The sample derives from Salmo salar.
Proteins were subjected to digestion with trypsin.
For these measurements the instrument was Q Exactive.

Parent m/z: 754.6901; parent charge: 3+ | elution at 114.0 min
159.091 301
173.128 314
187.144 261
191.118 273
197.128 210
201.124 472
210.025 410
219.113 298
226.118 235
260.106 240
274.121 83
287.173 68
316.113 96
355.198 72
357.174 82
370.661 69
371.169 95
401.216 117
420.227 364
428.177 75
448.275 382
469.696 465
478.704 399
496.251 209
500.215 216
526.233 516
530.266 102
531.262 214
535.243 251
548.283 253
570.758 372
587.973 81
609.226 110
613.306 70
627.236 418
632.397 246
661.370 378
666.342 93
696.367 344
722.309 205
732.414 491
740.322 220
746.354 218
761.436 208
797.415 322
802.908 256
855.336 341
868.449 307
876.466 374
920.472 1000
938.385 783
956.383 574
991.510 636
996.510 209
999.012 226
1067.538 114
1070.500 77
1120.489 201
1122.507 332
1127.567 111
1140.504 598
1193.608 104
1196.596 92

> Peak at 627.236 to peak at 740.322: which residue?
The gap comes to 113.086. The residue that fits is leucine or isoleucine (L/I), residue mass 113.084.

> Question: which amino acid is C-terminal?
K, that is, lysine.

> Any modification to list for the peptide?
Yes, specifically carbamidomethylation on C19.

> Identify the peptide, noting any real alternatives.
HEASDSIDTLAMAGMALQC[+57.0215]LK, 99%

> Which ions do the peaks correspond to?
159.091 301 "none"
173.128 314 "int SI-28"
187.144 261 "none"
191.118 273 "none"
197.128 210 "none"
201.124 472 "int SI"
210.025 410 "none"
219.113 298 "none"
226.118 235 "none"
260.106 240 "int MAG"
274.121 83 "int C[+57.0215]L"
287.173 68 "none"
316.113 96 "none"
355.198 72 "none"
357.174 82 "none"
370.661 69 "b7(2+)"
371.169 95 "none"
401.216 117 "none"
420.227 364 "y3"
428.177 75 "b8(2+)"
448.275 382 "none"
469.696 465 "b9-18(2+)"
478.704 399 "b9(2+)"
496.251 209 "y9(2+)"
500.215 216 "none"
526.233 516 "b10-18(2+)"
530.266 102 "none"
531.262 214 "y4-17"
535.243 251 "b10(2+)"
548.283 253 "y4"
570.758 372 "b11(2+)"
587.973 81 "none"
609.226 110 "b6-18"
613.306 70 "none"
627.236 418 "b6"
632.397 246 "none"
661.370 378 "y5"
666.342 93 "none"
696.367 344 "none"
722.309 205 "b7-18"
732.414 491 "y6"
740.322 220 "b7"
746.354 218 "none"
761.436 208 "none"
797.415 322 "none"
802.908 256 "none"
855.336 341 "b8"
868.449 307 "none"
876.466 374 "none"
920.472 1000 "y8"
938.385 783 "b9-18"
956.383 574 "b9"
991.510 636 "y9"
996.510 209 "none"
999.012 226 "none"
1067.538 114 "none"
1070.500 77 "none"
1120.489 201 "none"
1122.507 332 "b11-18"
1127.567 111 "none"
1140.504 598 "b11"
1193.608 104 "none"
1196.596 92 "none"